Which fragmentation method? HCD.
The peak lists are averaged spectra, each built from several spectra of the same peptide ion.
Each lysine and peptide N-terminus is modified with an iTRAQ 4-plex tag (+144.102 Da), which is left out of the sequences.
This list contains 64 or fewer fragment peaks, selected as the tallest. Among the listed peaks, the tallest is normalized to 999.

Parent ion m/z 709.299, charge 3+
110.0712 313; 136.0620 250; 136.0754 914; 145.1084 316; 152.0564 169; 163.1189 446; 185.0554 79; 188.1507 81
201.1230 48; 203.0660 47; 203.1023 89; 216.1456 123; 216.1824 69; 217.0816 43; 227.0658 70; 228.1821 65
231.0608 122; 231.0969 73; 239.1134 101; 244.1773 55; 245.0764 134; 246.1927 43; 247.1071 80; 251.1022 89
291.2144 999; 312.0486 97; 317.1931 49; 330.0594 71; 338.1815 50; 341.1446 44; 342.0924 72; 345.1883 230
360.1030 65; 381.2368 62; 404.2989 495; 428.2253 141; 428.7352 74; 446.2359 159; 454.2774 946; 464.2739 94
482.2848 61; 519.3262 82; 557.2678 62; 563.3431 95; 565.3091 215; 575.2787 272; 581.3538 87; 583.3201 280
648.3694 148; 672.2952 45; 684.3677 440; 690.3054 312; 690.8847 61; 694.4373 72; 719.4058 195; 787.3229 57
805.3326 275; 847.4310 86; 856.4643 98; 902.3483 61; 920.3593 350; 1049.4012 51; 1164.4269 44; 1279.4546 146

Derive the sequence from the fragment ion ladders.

Given a precursor m/z of 709.299 and a charge of 3+, the neutral mass equals 2124.875 Da.

y series from the C-terminal end, starting value H2O + H+ (19.018):
y1 291.2144: +272.1966 = K(+144.10)
y2 454.2774: +163.0630 = Y
y3 583.3201: +129.0427 = E
y4 684.3677: +101.0476 = T
y5 847.4310: +163.0633 = Y
Remaining mass between the last y ion and MH+: 1278.45 = a gap, not read here

From a start of one proton (1.007), the b ions read from the N-terminal end:
b1 216.1456: +215.1383 = A with the terminal +144.10
b2 345.1883: +129.0427 = E
b3 446.2359: +101.0476 = T
b4 575.2787: +129.0428 = E
b5 690.3054: +115.0267 = D
b6 805.3326: +115.0272 = D
b7 920.3593: +115.0267 = D
b8 1049.4012: +129.0419 = E
b9 1164.4269: +115.0257 = D
b10 1279.4546: +115.0277 = D

Match: AETEDDDEDDYTEYK, calculated mass 2124.874 Da.

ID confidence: firm, 99%
What each peak is:
| m/z | ion |
|---|---|
| 291.2144 | y1 +K |
| 454.2774 | y2 +Y |
| 583.3201 | y3 +E |
| 684.3677 | y4 +T |
| 847.4310 | y5 +Y |
| 216.1456 | b1 +A |
| 345.1883 | b2 +E |
| 446.2359 | b3 +T |
| 575.2787 | b4 +E |
| 690.3054 | b5 +D |
| 805.3326 | b6 +D |
| 920.3593 | b7 +D |
| 1049.4012 | b8 +E |
| 1164.4269 | b9 +D |
| 1279.4546 | b10 +D |
| 565.3091 | y3-H2O |
| 428.2253 | b3-H2O |
| 557.2678 | b4-H2O |
| 672.2952 | b5-H2O |
| 787.3229 | b6-H2O |
| 902.3483 | b7-H2O |
| 188.1507 | a1 |
| 317.1931 | a2 |
| 203.0660 | DD-CO internal |
| 203.1023 | ET-CO internal |
| 217.0816 | ED-CO internal |
| 227.0658 | ED-H2O internal |
| 231.0608 | DD internal |
| 231.0969 | ET internal |
| 245.0764 | ED internal |
| 342.0924 | EDD-H2O internal |
| 360.1030 | EDD internal |
| 136.0754 | imm(Y) |
| 145.1084 | whole tag |